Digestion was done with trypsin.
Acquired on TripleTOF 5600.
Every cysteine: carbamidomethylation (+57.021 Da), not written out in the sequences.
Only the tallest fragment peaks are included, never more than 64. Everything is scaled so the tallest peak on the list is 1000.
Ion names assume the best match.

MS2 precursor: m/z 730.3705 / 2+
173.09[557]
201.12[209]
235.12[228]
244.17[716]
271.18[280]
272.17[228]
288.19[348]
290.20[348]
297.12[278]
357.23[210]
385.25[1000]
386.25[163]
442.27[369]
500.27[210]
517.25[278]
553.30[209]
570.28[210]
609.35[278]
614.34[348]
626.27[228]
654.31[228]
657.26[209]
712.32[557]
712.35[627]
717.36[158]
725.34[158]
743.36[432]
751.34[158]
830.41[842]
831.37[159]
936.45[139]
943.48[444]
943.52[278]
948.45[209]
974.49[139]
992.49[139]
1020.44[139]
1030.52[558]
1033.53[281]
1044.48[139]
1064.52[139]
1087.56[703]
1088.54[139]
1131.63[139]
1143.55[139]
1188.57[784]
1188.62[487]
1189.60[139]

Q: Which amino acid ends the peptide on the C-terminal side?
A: Arginine (R)

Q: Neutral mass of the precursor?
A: 1458.726 Da, from (m/z − 1.00728) × 2.

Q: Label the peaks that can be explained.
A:
y3 +PLR: 385.25
y4 +D: 500.27
y6 +EN: 743.36
y7 +S: 830.41
y8 +L: 943.48
y9 +S: 1030.52
y10 +G: 1087.56
y11 +T: 1188.57
b2 +TA: 173.09
b6: 517.25
b8 +LS: 717.36
y2-NH3: 271.18
y6-H2O: 725.34
a3: 244.17

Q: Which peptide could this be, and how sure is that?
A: TAVTGSLSENDPLR
P(correct): 99%

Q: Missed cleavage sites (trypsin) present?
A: No.

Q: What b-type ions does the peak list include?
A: b2, b6 and b8.